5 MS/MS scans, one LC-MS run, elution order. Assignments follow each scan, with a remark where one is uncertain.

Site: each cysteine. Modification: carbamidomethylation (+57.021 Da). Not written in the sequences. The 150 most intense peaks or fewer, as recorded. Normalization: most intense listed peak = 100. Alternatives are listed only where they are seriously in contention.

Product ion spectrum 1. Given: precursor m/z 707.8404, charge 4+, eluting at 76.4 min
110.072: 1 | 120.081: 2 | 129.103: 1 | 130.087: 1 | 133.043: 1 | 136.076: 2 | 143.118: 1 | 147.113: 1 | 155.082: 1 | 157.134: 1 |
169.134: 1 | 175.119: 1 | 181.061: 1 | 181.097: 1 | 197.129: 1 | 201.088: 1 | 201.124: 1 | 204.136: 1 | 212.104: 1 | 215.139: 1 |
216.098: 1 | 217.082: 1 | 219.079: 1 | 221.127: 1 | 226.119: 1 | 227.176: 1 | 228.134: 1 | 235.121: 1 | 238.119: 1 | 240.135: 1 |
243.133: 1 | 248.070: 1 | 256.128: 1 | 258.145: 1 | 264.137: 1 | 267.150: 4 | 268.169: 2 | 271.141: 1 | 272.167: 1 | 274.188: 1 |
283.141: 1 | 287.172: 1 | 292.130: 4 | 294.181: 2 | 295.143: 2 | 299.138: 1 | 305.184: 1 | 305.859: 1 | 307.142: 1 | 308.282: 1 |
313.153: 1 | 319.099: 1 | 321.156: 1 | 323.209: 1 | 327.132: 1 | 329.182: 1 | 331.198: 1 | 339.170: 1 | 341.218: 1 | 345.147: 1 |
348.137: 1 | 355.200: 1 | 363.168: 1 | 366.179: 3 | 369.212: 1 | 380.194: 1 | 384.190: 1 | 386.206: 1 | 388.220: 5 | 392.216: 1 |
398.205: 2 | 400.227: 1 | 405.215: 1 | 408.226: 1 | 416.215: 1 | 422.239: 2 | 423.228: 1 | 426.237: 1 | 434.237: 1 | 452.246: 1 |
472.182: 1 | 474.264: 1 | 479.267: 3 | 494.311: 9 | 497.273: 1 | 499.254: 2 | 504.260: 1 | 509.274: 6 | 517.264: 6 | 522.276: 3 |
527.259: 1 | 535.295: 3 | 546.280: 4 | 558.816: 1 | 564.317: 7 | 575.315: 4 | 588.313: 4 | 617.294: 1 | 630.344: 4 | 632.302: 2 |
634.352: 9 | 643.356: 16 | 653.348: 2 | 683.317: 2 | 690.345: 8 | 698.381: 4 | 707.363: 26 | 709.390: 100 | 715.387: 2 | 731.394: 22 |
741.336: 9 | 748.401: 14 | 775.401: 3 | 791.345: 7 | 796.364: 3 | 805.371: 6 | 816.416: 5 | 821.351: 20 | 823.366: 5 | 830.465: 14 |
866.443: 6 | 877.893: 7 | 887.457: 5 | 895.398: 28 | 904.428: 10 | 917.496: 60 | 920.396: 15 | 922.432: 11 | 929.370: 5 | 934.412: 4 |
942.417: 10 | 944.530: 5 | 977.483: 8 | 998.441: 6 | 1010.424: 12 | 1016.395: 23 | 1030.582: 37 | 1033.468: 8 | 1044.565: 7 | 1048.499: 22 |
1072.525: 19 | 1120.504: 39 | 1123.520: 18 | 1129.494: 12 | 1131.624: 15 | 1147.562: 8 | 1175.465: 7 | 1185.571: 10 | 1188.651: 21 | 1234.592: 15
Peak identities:
* 175.119 = y1 +R
* 274.188 = y2 +V
* 474.264 = y4 +AE
* 575.315 = y5 +T
* 690.345 = y6 +D
* 805.371 = y7 +D
* 920.396 = y8 +D
* 1048.499 = y9 +K
* 1147.562 = y10 +V
* 1234.592 = y11 +S
* 741.336 = y13^2+ +SC
* 821.351 = y14^2+ +C
* 877.893 = y15^2+ +I
* 942.417 = y16^2+ +E
* 227.176 = b2 +IL
* 564.317 = b5 +EHA
* 748.401 = b7 +PS
* 423.228 = b8^2+ +P
* 944.530 = b9 +V
* 386.206 = y3-17
* 1123.520 = y20-18^2+
* 643.356 = b6-18
* 238.119 = internal APS-18
* 256.128 = internal APS
* 380.194 = internal LEH
* 110.072 = imm. H
* 133.043 = imm. C(cam)
ID: ILEHAPSPVEICSCSVKDDDTAEVR as its M+1 isotope
Assignment confidence: secure
Modified residues: only the fixed ones
Protein: Signal recognition particle receptor subunit beta (BN1205_081830, B9QEY3)
Location: 313-337

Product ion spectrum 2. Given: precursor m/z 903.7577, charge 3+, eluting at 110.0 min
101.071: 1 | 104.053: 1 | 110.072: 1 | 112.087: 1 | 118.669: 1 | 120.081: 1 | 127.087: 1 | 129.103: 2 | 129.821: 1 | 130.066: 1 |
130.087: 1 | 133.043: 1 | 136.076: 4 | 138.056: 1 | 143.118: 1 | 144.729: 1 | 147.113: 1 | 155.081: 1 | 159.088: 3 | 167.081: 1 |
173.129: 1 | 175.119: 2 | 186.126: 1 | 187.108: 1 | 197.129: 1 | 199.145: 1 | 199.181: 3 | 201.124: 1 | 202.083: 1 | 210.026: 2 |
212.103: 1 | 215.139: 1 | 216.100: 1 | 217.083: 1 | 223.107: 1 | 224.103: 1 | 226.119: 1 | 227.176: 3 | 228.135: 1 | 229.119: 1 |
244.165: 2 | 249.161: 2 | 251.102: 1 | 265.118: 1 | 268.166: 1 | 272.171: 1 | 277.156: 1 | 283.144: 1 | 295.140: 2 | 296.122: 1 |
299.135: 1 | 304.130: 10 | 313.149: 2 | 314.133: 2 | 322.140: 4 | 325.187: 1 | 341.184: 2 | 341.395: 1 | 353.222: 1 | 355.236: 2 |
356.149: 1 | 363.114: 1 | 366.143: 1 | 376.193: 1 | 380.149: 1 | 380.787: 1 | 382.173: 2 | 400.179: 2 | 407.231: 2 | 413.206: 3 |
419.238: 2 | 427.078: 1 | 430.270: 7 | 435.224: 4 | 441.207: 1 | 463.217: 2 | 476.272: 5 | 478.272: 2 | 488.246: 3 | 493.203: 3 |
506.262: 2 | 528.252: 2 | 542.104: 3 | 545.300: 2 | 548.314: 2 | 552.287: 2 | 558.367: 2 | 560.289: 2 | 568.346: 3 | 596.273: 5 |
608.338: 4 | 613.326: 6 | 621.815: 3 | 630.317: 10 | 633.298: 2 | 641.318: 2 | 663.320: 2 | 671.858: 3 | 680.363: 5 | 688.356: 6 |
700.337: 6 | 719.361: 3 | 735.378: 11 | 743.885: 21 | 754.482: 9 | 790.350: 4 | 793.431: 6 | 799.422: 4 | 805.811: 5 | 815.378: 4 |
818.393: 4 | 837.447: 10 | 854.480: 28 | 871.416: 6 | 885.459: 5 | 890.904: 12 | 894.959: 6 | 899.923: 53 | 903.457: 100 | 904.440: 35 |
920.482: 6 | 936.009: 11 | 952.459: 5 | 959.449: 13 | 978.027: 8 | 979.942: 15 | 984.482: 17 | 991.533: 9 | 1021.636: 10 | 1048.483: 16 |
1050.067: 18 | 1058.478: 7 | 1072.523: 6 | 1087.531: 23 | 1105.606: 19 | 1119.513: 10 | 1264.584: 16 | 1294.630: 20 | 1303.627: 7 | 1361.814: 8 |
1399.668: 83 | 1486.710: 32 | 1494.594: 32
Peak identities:
* 147.113 = y1 +K
* 476.272 = y4 +SLE
* 613.326 = y5 +H
* 799.422 = y7 +SV
* 1087.531 = y9 +QC
* 1399.668 = y12 +PSQ
* 700.337 = y12^2+
* 1486.710 = y13 +S
* 899.923 = y17^2+
* 979.942 = y18^2+ +C
* 322.140 = b3 +GTY
* 435.224 = b4 +L
* 548.314 = b5 +I
* 129.103 = y1-18
* 130.087 = y1-17
* 130.066 = y2-17^2+
* 304.130 = b3-18
* 407.231 = a4
* 216.100 = internal GSA
* 295.140 = internal PSQ-18
* 313.149 = internal PSQ
* 363.114 = internal AMC
* 441.207 = internal PSQQ
* 101.071 = imm. Q
* 104.053 = imm. M
* 110.072 = imm. H
* 133.043 = imm. C(cam)
* 136.076 = imm. Y
ID: GTYLIAMCPGSASPSQQCSVHSLEK as its M+1 isotope
Assignment confidence: secure
Modified residues: only the fixed ones

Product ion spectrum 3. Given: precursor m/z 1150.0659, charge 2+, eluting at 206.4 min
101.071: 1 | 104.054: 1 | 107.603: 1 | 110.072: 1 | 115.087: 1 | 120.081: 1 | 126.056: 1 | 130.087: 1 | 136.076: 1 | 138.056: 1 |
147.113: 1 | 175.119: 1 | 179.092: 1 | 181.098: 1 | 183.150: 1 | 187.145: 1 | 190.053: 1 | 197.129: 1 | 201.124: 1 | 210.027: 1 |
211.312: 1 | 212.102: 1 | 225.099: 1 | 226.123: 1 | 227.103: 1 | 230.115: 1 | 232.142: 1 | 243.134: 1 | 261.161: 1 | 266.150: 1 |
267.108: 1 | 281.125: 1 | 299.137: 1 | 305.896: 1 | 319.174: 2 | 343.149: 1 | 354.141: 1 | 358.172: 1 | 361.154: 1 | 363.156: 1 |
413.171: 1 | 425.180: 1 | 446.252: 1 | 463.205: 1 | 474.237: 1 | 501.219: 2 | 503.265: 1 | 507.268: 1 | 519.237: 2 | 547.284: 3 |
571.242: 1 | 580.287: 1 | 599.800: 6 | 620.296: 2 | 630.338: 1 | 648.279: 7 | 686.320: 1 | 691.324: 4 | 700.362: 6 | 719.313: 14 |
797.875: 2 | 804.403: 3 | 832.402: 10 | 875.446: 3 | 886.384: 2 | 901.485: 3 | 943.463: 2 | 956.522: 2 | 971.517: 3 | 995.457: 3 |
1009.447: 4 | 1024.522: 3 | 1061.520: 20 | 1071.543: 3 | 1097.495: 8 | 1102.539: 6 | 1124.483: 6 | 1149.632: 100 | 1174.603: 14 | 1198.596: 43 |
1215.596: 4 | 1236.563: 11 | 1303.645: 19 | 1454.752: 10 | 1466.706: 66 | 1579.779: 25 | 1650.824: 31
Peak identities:
* 175.119 = y1 +R
* 232.142 = y2 +G
* 630.338 = y7
* 901.485 = y10 +SIA
* 1061.520 = y11 +C
* 1174.603 = y12 +I
* 1303.645 = y13 +E
* 1466.706 = y14 +Y
* 1579.779 = y15 +I
* 1650.824 = y16 +A
* 519.237 = b4
* 648.279 = b5 +E
* 719.313 = b6 +A
* 832.402 = b7 +I
* 995.457 = b8 +Y
* 501.219 = b4-18
* 691.324 = a6
* 804.403 = a7
* 201.124 = internal SI
* 225.099 = internal SH
* 243.134 = internal EI
* 267.108 = internal HE
* 354.141 = internal SHE
* 361.154 = internal ICS
* 425.180 = internal SHEA
* 474.237 = internal ICSI
* 110.072 = imm. H
* 120.081 = imm. F
* 136.076 = imm. Y
ID: FFSHEAIYEICSIAAGNGVGR as its M+1 isotope
Assignment confidence: probable
Modified residues: only the fixed ones
Protein: phosphoglucomutase (alpha-D-glucose-1,6-bisphosphate-dependent) (BN1205_033350, A0A0F7USE7)
Location: 91-111

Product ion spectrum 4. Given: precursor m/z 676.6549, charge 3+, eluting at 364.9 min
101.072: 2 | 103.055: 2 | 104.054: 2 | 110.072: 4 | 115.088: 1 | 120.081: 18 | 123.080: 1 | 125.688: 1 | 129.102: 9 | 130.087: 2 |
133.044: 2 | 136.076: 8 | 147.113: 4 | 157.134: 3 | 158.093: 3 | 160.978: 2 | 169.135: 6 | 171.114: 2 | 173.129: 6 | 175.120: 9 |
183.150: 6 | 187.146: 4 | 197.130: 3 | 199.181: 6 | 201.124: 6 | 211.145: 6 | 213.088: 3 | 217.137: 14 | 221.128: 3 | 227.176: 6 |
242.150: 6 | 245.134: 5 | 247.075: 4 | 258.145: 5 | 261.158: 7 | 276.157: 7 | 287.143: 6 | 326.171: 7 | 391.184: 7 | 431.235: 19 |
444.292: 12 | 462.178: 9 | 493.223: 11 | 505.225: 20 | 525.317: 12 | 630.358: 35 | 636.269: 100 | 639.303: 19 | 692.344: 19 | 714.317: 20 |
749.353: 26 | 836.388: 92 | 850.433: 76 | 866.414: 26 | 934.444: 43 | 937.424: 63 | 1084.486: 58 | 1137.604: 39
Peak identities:
* 147.113 = y1 +K
* 276.157 = y2 +E
* 391.184 = y3 +D
* 505.225 = y4 +N
* 636.269 = y5 +M
* 749.353 = y6 +I
* 836.388 = y7 +S
* 937.424 = y8 +T
* 1084.486 = y9 +F
* 245.134 = b2 +IM
* 129.102 = y1-18
* 130.087 = y1-17
* 258.145 = y2-18
* 217.137 = a2
* 173.129 = internal SI-28
* 183.150 = internal PI-28
* 201.124 = internal SI
* 211.145 = internal PI
* 213.088 = internal DP
* 247.075 = internal MD
* 326.171 = internal DPI
* 104.054 = imm. M
* 120.081 = imm. F
* 133.044 = imm. C(cam)
ID: IMDPICTLFTSIMNDEK
Assignment confidence: secure
Modified residues: only the fixed ones
Protein: Elongation factor 2, putative (BN1205_043820, B6KID3)
Location: 267-283

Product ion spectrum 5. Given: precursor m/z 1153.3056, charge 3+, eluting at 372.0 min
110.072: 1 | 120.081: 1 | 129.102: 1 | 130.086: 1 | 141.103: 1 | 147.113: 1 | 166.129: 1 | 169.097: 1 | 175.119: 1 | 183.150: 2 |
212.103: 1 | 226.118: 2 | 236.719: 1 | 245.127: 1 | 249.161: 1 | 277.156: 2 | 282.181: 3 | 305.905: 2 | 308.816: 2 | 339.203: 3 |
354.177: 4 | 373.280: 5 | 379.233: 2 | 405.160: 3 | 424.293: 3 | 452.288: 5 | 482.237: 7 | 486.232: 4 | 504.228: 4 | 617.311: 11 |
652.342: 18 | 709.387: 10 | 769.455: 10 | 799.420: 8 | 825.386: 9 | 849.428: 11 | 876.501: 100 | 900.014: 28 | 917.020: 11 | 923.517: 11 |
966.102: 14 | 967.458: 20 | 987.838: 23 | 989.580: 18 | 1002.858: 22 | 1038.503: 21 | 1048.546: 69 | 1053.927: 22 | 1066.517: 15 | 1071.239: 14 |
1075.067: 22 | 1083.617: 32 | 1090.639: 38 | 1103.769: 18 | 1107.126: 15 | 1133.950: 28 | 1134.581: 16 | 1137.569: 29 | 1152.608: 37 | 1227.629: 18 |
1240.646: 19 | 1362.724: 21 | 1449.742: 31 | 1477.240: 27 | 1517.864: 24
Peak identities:
* 147.113 = y1 +K
* 373.280 = y3 +LL
* 876.501 = y7
* 989.580 = y8 +L
* 1090.639 = y9 +T
* 1517.864 = y13
* 900.014 = y16^2+ +PAL
* 652.342 = b7
* 967.458 = b9 +PW(diox)
* 1038.503 = b10 +A
* 1137.569 = b11 +V
* 1449.742 = b15
* 129.102 = y1-18
* 130.086 = y1-17
* 226.118 = internal GAP
* 282.181 = internal IPA
* 339.203 = internal PALG
* 354.177 = internal PQQ
* 379.233 = internal PIPA
* 405.160 = internal PCF
* 452.288 = internal PALGL
* 482.237 = internal PQQGA
* 486.232 = internal PW(diox)AV
* 504.228 = internal PCFV
* 617.311 = internal PCFVL
* 120.081 = imm. F
ID: VAPQQGAPW(diox)AVVGGVPIPALGLEQTLPCFVLLK
Assignment confidence: uncertain

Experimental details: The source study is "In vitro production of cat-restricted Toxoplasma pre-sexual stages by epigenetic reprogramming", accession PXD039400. The study's record names Homo sapiens and Toxoplasma gondii RH. Sample conditions: strain: RH AP2XII-1 mAID / AP2XI-2 mAID; material: infected human foreskin fibroblast cells; genotype: AP2XII-1 and AP2XI-2 conditional double knockdown (auxin-inducible degron); treatment: indole-3-acetic acid (AP2 depletion); time: 48 h; medium: DMEM with 10% fetal bovine serum. Proteins were subjected to digestion with trypsin. Instrument for these spectra: Q Exactive HF.